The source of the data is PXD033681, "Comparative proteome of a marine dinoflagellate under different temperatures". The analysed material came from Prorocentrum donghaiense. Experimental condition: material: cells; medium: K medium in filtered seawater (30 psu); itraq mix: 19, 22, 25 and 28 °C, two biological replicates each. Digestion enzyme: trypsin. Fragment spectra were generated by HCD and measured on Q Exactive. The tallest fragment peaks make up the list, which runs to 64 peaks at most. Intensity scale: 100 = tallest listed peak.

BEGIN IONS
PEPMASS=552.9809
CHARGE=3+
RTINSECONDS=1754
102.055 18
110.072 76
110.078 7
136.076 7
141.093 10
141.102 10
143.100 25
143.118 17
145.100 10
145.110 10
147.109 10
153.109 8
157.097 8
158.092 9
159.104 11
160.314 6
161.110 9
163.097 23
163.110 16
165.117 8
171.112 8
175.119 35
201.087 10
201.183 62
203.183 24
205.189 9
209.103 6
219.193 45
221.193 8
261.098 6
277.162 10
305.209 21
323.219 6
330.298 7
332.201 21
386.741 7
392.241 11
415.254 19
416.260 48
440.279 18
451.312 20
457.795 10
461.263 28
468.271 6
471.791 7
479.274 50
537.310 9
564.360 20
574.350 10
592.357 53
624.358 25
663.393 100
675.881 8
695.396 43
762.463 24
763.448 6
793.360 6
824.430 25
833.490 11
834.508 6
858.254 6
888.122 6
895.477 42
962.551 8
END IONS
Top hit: (+304.21)-SSIAVAEAAHGLAR
Match probability: 99%
Elemental formula: C64[13C]7H121N22[15N]O22
Error: -3.2 ppm
Bonds covered: 11 of 13
Peptide ends: one end was not made by the enzyme
Marked peaks: 175.119 = y1, 416.260 = y4, 277.162 = y5++, 624.358 = y6, 695.396 = y7, 824.430 = y8, 895.477 = y9, 392.241 = b1, 479.274 = b2, 592.357 = b3, 663.393 = b4, 762.463 = b5, 833.490 = b6, 962.551 = b7, 158.092 = y1-NH3, 461.263 = b2-H2O, 574.350 = b3-H2O, 564.360 = a3, 143.118 = int AV-CO, 171.112 = int AV, 201.087 = int AE, 209.103 = int AH, 102.055 = E immonium, 110.072 = H immonium, 305.209 = intact tag